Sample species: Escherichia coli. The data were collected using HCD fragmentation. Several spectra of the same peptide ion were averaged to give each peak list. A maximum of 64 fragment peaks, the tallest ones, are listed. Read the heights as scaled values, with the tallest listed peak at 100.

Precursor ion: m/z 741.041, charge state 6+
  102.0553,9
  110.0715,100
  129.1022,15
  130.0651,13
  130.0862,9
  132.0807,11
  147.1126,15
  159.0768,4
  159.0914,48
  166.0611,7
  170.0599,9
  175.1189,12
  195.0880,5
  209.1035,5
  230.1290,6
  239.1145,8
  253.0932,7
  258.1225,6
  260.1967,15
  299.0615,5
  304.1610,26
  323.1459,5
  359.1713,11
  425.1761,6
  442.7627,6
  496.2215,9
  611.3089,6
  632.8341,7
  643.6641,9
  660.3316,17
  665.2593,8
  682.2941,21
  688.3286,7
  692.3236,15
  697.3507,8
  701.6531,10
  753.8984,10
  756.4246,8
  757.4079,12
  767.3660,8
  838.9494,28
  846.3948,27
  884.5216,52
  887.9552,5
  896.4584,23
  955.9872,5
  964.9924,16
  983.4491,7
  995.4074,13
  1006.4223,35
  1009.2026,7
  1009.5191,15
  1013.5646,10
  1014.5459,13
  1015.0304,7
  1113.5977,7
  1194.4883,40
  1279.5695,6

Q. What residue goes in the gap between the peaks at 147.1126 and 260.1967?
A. The residue matching the gap of 113.0841 is leucine or isoleucine (L/I), residue mass 113.0841.

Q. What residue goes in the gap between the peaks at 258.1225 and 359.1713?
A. The spacing of 101.0488 matches threonine (T), whose residue mass is 101.0477.

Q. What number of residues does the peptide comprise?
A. 39 residues long.

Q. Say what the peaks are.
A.
* 147.11 = y1
* 260.20 = y2
* 884.52 = y7
* 442.76 = y7++
* 1013.56 = y8
* 632.83 = y10++
* 697.35 = y11++
* 753.90 = y12++
* 838.95 = y14++
* 896.46 = y15++
* 964.99 = y16++
* 643.66 = y16+++
* 1113.60 = y19++
* 1009.20 = y26+++
* 258.12 = b2
* 359.17 = b3
* 682.29 = b6
* 1279.57 = b12
* 983.45 = b18++
* 701.65 = b19+++
* 129.10 = y1-H2O
* 130.09 = y1-NH3
* 887.96 = y15-NH3++
* 955.99 = y16-H2O++
* 230.13 = a2
* 195.09 = int. HG
* 209.10 = int. AH
* 239.11 = int. TH
* 253.09 = int. HN(+0.98)
* 323.15 = int. NAH
* 425.18 = int. THGE
* 102.06 = imm E
* 110.07 = imm H
* 159.09 = imm W

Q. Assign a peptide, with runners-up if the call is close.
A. WATHGEPSEVNAHPHVSEHIVVVHN(+0.98)GIIENHEPLREELK
Confidence in the match: very high

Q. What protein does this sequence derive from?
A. Glutamine--fructose-6-phosphate aminotransferase [isomerizing] (glmS, P17169), residues 75 to 113.

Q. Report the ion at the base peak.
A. m/z 110.0715, ion imm H, the immonium ion of histidine.

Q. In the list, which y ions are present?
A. y1, y2, y7, y8, y10, y11, y12, y14, y15, y16, y19 and y26.

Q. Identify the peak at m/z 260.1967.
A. m/z 260.1967 represents y2, namely the last 2 residues (LK), charge 1+.